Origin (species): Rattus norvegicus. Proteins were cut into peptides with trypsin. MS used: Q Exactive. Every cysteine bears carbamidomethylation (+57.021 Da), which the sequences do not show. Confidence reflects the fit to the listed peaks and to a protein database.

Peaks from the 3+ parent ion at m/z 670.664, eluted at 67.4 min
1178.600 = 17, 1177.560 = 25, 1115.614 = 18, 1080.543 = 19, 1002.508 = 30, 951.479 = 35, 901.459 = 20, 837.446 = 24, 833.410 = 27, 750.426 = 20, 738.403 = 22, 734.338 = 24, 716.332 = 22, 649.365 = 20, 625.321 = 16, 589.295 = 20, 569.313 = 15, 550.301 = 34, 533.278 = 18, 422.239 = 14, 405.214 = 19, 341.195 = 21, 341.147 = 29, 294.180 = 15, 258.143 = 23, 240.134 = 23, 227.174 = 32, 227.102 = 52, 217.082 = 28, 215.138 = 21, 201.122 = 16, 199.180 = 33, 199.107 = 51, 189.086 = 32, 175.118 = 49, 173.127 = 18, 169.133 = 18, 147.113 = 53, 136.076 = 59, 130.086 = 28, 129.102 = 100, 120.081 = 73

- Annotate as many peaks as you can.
  129.102 y1-H2O, 120.081 imm F, 147.113 y1, 227.102 int PE, 199.107 int PE-CO, 951.479 y8, 550.301 y4, 189.086 int ST, 341.147 int PEN, 130.086 y1-NH3, 833.410 b7, 837.446 y7, 734.338 b6, 240.134 b2-H2O, 258.143 b2, 716.332 b6-H2O, 750.426 y6, 649.365 y5, 589.295 y10(2+), 1080.543 y9, 405.214 y3-NH3, 533.278 y4-NH3, 173.127 int TV-CO, 201.122 int TV, 294.180 y2, 422.239 y3

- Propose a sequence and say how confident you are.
  EKEEFAVPENSTVQQFK [near certain]

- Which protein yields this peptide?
  Ubiquilin 2 (Ubqln2, D4AA63), residues 42 to 58.

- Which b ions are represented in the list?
  b2, b6 and b7.

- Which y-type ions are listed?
  y1, y2, y3, y4, y5, y6, y7, y8, y9 and y10.

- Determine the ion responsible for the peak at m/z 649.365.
  The ion observed at m/z 649.365 is y5. It represents the last 5 residues (VQQFK), charge 1+.